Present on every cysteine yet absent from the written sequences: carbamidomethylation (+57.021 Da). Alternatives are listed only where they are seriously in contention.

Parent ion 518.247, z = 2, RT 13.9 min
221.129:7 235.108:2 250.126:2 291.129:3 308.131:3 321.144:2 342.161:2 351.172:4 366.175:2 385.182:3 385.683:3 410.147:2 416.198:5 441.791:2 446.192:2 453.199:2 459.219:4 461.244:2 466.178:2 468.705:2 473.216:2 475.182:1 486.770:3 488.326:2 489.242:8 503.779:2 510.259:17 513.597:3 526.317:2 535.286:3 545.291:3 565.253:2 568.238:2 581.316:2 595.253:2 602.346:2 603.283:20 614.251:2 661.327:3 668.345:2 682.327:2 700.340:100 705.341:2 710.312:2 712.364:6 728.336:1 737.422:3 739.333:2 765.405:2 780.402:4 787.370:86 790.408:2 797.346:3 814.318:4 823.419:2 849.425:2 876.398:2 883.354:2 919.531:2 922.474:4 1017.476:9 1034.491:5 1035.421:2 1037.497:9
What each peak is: 489.242 (y(4)); 603.283 (y(5)); 700.340 (y(6)); 787.370 (y(7)); 682.327 (y(6)-H2O); 342.161 (y(6)-NH3 2+); 385.182 (y(7)-H2O 2+); 728.336 (b(7)-H2O); 221.129 (a(2)); 235.108 (int FS)
Peptide call: TFSPNQADR [very high, 99%]
Formula: C43H66N14O16
Monoisotopic mass: 1034.4781 Da
Share of listed intensity explained: 59%
From protein: Outer membrane protein beta-barrel domain-containing protein (SAMN05444388_10354, A0A1M5KFJ3)
Taxon: Flavobacterium johnsoniae
Measured neutral mass: 1034.479 Da
Residues whose order the peaks leave open: T1-F2, Q6-R9

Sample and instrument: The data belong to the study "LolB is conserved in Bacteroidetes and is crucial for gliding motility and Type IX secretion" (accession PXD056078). The sample is from Flavobacterium johnsoniae. Proteins were digested with trypsin. The data come from timsTOF Pro.